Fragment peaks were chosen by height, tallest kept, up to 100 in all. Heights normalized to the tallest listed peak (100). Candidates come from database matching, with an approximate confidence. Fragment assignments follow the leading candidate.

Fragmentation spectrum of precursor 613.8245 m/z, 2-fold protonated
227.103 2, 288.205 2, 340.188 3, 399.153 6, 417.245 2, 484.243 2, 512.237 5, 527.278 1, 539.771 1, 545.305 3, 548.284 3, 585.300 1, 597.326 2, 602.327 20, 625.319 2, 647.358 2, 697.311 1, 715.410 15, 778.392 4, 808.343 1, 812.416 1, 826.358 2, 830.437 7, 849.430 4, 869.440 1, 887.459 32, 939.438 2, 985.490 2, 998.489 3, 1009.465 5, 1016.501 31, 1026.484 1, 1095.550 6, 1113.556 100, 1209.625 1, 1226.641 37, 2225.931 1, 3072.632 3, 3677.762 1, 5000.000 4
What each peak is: 227.103 (int PE) | 288.205 (y2) | 340.188 (b3) | 399.153 (int PEGD) | 417.245 (y3) | 484.243 (a5) | 512.237 (b5) | 545.305 (y4) | 585.300 (y5-17) | 597.326 (a6) | 602.327 (y5) | 625.319 (b6) | 715.410 (y6) | 830.437 (y7) | 887.459 (y8) | 939.438 (b9) | 998.489 (y9-18) | 1016.501 (y9) | 1095.550 (y10-18) | 1113.556 (y10) | 1226.641 (precursor)
Putative peptide: LPEGDLGQEIR
ID confidence: 99%
Molecular formula: C52H87N15O19
Calculated monoisotopic mass: 1225.6303 Da
Precursor error: +3.4 ppm
Precursor neutral mass: 1225.634 Da
Stretches of unproven order: I10-R11
Looks chimeric with: FAC(+57.02)AMVC(+57.02)IQK/2 at m/z 614.29, with 548.284 (y4) | 647.358 (y5) | 778.392 (y6) | 849.430 (y7) | 1009.465 (y8)

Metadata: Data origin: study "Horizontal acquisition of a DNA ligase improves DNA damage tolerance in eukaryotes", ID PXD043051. Sampled organism(s): Adineta vaga. Sample conditions: material: whole animal soluble protein extract. The enzyme used for digestion was trypsin. Acquired on timsTOF Pro.